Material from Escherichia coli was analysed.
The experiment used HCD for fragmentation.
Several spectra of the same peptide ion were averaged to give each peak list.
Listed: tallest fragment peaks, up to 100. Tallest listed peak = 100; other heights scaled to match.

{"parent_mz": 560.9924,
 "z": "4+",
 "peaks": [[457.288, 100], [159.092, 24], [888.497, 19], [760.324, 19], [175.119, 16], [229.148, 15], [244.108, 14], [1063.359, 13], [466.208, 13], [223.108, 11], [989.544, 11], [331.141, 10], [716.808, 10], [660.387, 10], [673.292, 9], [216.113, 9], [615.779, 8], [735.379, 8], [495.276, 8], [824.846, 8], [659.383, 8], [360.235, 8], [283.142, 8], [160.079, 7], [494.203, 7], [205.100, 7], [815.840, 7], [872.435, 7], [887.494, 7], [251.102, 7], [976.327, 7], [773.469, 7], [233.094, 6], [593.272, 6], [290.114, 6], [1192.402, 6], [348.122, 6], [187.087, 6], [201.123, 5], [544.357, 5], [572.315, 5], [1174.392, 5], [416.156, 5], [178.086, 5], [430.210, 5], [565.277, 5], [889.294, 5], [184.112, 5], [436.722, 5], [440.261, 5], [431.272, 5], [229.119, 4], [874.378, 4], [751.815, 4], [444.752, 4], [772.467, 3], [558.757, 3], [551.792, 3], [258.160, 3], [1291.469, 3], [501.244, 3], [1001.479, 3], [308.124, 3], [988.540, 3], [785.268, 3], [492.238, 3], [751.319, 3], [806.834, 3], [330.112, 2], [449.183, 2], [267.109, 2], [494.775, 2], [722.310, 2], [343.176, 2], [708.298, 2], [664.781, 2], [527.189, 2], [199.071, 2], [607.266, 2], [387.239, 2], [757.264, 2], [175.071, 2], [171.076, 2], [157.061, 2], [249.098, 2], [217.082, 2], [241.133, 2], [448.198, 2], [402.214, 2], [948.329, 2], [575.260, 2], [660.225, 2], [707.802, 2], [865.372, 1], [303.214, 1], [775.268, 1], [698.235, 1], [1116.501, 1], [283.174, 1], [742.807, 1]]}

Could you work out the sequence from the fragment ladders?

With m/z 560.9924 and charge 4+, the precursor has a neutral mass of 2239.940 Da.

y series, C-terminal end first, starting from the mass of water plus a proton (19.018):
y1 175.119: +156.101 = R
y2 303.214: +128.095 = K
y3 360.235: +57.021 = G
y4 457.288: +97.053 = P
y5 572.315: +115.027 = D
y6 735.379: +163.064 = Y
y7 872.435: +137.056 = H
y8 1001.479: +129.044 = E
y9 1116.501: +115.022 = D
From the last y ion to the whole peptide (MH+): 1124.45 = residues not identified by this step

b series | from N-terminus | start H+ (1.007):
b2 251.102: +250.095 = a mass that would fit C + F, or S + Y
b3 308.124: +57.022 = G
b4 494.203: +186.079 = W
b5 593.272: +99.069 = V
b6 722.310: +129.038 = E

The complement of y 1116.501 lies 403.14 from b 722.310: residues not identified by this step

Together the steps give [gap 250.095]GWVE[gap 403.14]DEHYDPGKR, with each open stretch written as its mass.

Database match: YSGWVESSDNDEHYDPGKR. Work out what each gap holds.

YS weighs 250.095, for the gap of 250.095.
SSDN weighs 403.134, for the gap of 403.14.
Total: 2239.941 Da calculated, 2239.940 Da from the precursor.

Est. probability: 0.99
Annotation: 157.061 internal SS-H2O; 159.092 immonium W; 175.071 internal SS; 175.119 y(1); 199.071 internal ES-H2O; 201.123 internal VE-CO; 216.113 internal GW-CO; 217.082 internal ES; 223.108 a(2); 229.119 internal VE; 229.148 y(4)²⁺; 233.094 b(2)-H2O; 244.108 internal GW; 249.098 internal EH-H2O; 251.102 b(2); 267.109 internal EH; 283.174 internal PGK; 290.114 b(3)-H2O; 303.214 y(2); 308.124 b(3); 331.141 internal SGW; 343.176 internal GWV; 360.235 y(3); 416.156 internal HYD; 430.210 internal SGWV; 436.722 y(7)²⁺; 440.261 y(4)-NH3; 457.288 y(4); 466.208 a(4); 492.238 y(8)-H2O²⁺; 494.203 b(4); 501.244 y(8)²⁺; 558.757 y(9)²⁺; 565.277 a(5); 572.315 y(5); 575.260 b(5)-H2O; 593.272 b(5); 607.266 y(10)-NH3²⁺; 615.779 y(10)²⁺; 664.781 y(11)-NH3²⁺; 673.292 y(11)²⁺; 707.802 y(12)-H2O²⁺; 708.298 y(12)-NH3²⁺; 716.808 y(12)²⁺; 722.310 b(6); 735.379 y(6); 751.319 y(13)-H2O²⁺; 751.815 y(13)-NH3²⁺; 760.324 y(13)²⁺; 815.840 y(14)-H2O²⁺; 824.846 y(14)²⁺; 865.372 y(15)-H2O²⁺; 872.435 y(7); 874.378 y(15)²⁺; 1001.479 y(8); 1116.501 y(9)